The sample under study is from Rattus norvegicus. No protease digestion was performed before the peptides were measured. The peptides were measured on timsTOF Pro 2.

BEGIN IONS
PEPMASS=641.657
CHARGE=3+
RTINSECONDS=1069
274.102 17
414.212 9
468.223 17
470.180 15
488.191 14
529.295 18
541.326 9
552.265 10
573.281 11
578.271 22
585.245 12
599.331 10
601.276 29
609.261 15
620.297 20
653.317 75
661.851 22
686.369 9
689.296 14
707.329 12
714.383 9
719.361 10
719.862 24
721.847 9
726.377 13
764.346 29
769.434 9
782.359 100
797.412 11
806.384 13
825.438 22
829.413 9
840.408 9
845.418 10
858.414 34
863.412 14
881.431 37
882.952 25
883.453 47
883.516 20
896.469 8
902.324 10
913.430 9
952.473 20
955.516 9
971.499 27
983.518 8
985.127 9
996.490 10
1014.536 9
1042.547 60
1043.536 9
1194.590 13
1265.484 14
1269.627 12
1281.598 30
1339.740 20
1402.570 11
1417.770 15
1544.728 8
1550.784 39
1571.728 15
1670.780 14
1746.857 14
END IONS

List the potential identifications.
  SADVDIKELAVETKNFSG | very strong, 99%

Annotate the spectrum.
552.265 = y5 | 653.317 = y6 | 782.359 = y7 | 881.431 = y8 | 952.473 = y9 | 1194.590 = y11 | 661.851 = y12(2+) | 1550.784 = y14 | 825.438 = y15(2+) | 882.952 = y16(2+) | 274.102 = b3 | 488.191 = b5 | 601.276 = b6 | 858.414 = b8 | 971.499 = b9 | 1042.547 = b10 | 686.369 = b13(2+) | 764.346 = y7-H2O | 863.412 = y8-H2O | 468.223 = y9-NH3(2+) | 1417.770 = y13-H2O | 1746.857 = y16-H2O | 470.180 = b5-H2O | 840.408 = b8-H2O | 573.281 = a6 | 1014.536 = a10 | 883.453 = y16(2+) iso1 | 1043.536 = b10 iso1

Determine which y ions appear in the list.
y5, y6, y7, y8, y9, y11, y12, y14, y15 and y16.

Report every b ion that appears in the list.
b3, b5, b6, b8, b9, b10 and b13.

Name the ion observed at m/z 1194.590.
m/z 1194.590 is assigned as y11, that is, the last 11 residues (ELAVETKNFSG), charge 1+.

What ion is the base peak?
The signal at m/z 782.359 is annotated y7: the last 7 residues (ETKNFSG), charge 1+.